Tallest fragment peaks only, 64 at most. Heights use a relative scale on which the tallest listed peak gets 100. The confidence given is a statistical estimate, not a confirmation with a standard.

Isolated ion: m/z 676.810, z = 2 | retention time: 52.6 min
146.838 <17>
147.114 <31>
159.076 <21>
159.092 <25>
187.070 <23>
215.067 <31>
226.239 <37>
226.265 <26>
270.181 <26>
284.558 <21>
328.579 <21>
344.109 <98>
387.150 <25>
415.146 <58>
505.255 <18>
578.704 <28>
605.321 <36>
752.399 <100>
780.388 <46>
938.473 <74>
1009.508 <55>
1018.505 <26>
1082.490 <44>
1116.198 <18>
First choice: (+27.99)-DAEAWFNEKSK
Est. probability: 85%
Not ruled out: nothing close
Modifications: formylation on the N-terminus | Theoretical neutral mass: 1351.6044 Da | Explained intensity: 63% | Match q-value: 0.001 | From protein: Keratin, type I cytoskeletal 10 (KRT10, P13645) | Location: 335-345 | Taxon: Homo sapiens | Residues the ladder does not order: D1-A2, N7-S10
Peak assignments:
mz,ion
147.114,y1 +K
605.321,y5
752.399,y6 +F
938.473,y7 +W
1009.508,y8 +A
505.255,y8++
215.067,b2 +(+27.99)-DA
344.109,b3 +E
415.146,b4 +A
187.070,a2
387.150,a4
159.092,W immonium

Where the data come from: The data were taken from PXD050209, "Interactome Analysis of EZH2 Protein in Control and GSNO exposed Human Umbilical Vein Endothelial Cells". Sampled organism(s): Homo sapiens. Digestion of the proteins employed trypsin. These are HCD spectra acquired on Orbitrap Exploris 240.